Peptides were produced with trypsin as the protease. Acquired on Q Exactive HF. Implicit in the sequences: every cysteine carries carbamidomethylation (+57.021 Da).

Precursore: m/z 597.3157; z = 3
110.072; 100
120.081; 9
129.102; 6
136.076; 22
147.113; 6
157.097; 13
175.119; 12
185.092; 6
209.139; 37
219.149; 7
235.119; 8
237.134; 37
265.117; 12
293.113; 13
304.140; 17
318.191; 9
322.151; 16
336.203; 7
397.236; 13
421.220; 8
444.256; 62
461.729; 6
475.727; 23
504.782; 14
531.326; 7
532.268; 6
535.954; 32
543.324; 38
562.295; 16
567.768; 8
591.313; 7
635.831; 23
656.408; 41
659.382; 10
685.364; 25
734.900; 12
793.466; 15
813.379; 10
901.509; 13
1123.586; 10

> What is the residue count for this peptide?
17 residues long.

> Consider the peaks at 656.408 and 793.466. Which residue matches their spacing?
The gap is 137.058, which matches histidine (H), residue mass 137.059.

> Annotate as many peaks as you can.
175.119,y1 +R
444.256,y4 +PTA
543.324,y5 +V
656.408,y6 +L
793.466,y7 +H
397.236,y7(2+)
504.782,y10(2+) +GSA
1123.586,y11 +N(+0.98)
562.295,y11(2+)
635.831,y12(2+) +F
685.364,y13(2+) +V
734.900,y14(2+) +V
535.954,y15(3+) +H
185.092,b2 +SP
322.151,b3 +H
421.220,b4 +V
567.768,b11(2+)
304.140,b3-H2O
157.097,a2
591.313,p-H2O(3+)
209.139,internal-HV-CO
235.119,internal-PH
237.134,internal-HV
336.203,internal-HVV
110.072,imm(H)
120.081,imm(F)

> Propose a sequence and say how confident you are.
SPHVVFN(+0.98)GSAHLVPTAR
Confidence: 99%
Next best: nothing close